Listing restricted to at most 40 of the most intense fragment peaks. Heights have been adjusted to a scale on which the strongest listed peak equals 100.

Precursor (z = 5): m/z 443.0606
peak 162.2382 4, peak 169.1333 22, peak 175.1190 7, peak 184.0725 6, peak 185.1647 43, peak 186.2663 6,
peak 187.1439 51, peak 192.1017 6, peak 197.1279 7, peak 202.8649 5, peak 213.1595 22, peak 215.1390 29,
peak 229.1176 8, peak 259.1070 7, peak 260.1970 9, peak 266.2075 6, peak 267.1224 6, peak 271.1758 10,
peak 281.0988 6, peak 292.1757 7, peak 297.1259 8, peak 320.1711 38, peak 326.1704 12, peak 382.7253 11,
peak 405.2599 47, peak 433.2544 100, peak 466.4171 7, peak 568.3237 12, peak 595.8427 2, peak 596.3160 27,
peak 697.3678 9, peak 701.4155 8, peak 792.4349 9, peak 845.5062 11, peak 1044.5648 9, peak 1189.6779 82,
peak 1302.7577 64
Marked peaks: {"y2 +LK": 260.20, "y7": 845.51, "y10 +TDK": 1189.68, "y11 +I": 1302.76, "y12^2+ +V": 701.42, "b2 +RY": 320.17, "b3 +L": 433.25, "b4 +Y": 596.32, "b5 +T": 697.37, "b6-18": 792.43, "a2": 292.18, "a3": 405.26, "a4": 568.32, "internal-LV-28": 185.16, "internal-TL-28": 187.14, "internal-TL-18": 197.13, "internal-LV": 213.16, "internal-TL": 215.14}
Assignment: RYLYTLVITDKEKAEKLK, 99%
Formula: C102H171N25O29 | Precursor mass error: -0.4 ppm | Intensity explained: 79% | Backbone bonds with an ion: 9 of 17 | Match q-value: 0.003 | From protein: Large ribosomal subunit protein eL38 (RPL38, P63173) | Residues the ladder does not order: R1-Y2, T9-K11, E12-K16, L17-K18

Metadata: Taxon: Homo sapiens. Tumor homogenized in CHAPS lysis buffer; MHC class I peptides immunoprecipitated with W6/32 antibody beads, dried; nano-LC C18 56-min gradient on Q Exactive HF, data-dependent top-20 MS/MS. Sample conditions: material: ovarian tumor tissue; clinical group: high-grade serous ovarian carcinoma; extract: MHC class I immunoprecipitated peptides (W6/32). Proteolytic digestion was not part of the sample preparation. Instrument of acquisition: Q Exactive HF.